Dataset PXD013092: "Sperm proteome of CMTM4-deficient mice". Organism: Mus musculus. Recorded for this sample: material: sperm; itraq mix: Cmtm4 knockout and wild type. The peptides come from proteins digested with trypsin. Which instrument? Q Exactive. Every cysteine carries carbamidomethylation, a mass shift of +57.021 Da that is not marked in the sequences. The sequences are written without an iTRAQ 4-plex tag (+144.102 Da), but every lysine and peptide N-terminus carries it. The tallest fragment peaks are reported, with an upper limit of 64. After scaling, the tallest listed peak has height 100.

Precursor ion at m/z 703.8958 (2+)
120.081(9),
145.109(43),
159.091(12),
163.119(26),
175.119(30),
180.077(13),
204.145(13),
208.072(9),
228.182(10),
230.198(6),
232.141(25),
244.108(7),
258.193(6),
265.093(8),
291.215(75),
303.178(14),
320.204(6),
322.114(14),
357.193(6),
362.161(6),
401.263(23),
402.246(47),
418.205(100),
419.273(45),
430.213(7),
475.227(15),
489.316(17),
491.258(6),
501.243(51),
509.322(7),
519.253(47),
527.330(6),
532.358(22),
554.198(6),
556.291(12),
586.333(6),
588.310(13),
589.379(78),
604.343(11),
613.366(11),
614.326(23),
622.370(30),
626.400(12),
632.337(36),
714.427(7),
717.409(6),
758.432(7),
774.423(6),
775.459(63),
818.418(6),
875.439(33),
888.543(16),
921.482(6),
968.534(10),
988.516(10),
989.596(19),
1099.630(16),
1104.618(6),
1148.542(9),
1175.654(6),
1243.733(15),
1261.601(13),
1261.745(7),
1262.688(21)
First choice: SADTLWGIQK (confidence 0.99)
Modifications: only the fixed ones | Formula: C58[13C]6H103N15[15N]2O18 | Calculated mass: 1405.7809 Da | Precursor error: -2.7 ppm | Explained intensity: 68% | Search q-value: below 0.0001 | Protein: L-lactate dehydrogenase A chain (Ldha, P06151)
Interpreted peaks:
291.22 → y1
419.27 → y2
532.36 → y3
589.38 → y4
775.46 → y5
888.54 → y6
989.60 → y7
1104.62 → y8
1175.65 → y9
232.14 → b1
303.18 → b2
418.21 → b3
519.25 → b4
632.34 → b5
818.42 → b6
875.44 → b7
988.52 → b8
401.26 → y2-H2O
402.25 → y2-NH3
758.43 → y5-NH3
501.24 → b4-H2O
614.33 → b5-H2O
204.15 → a1
491.26 → a4
604.34 → a5
244.11 → int(WG)
357.19 → int(LWG)
159.09 → immonium W
145.11 → cleaved tag